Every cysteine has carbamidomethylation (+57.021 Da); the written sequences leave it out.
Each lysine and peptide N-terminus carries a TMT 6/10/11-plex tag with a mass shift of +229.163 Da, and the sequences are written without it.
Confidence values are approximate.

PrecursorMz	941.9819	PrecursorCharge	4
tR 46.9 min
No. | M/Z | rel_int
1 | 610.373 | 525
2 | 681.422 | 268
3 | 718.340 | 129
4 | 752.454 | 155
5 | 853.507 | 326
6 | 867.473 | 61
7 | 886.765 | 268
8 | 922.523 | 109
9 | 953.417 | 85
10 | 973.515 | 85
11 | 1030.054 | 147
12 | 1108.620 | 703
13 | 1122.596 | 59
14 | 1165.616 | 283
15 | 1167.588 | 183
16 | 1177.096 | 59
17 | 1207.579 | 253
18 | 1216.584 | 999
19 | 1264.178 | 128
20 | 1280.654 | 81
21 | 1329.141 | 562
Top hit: TQTPPVSPAPQPTEERLPSSPVY[Phospho]EDAASFK - fairly confident
Modified residues: phosphorylation on Y23; Monoisotopic mass: 3763.8752 Da; Mass error: +6.2 ppm; Cleavages seen: 10 of 29; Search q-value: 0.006; Protein's organism: Homo sapiens; Measured neutral mass: 3763.898 Da; Residues the ladder does not order: T1-V6, S7-A9, P10-Q11, P12-R16, P18-S20, P21-E24, S28-K30
Peak annotations:
610.373 y3
681.422 y4
752.454 y5
867.473 y6
718.340 y10^2
1216.584 y19^2
1329.141 y21^2
853.507 b6
1108.620 b9
973.515 b16^2
1030.054 b17^2
1165.616 b20^2
1207.579 y19-H2O^2
922.523 b7-H2O

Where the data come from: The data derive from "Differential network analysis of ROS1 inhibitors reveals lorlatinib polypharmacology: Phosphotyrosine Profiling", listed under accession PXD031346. Taxonomy: Homo sapiens. Sample details: strain: CUTO28; material: cells; health: ROS1-fusion-positive lung cancer; extract: phosphotyrosine peptides (immunoaffinity and IMAC enrichment); multiplexed conditions: four ROS1 inhibitors (including lorlatinib) and vehicle (DMSO), plus DMSO calibrator channel. Peptides were produced with trypsin as the protease. Data acquired on Q Exactive.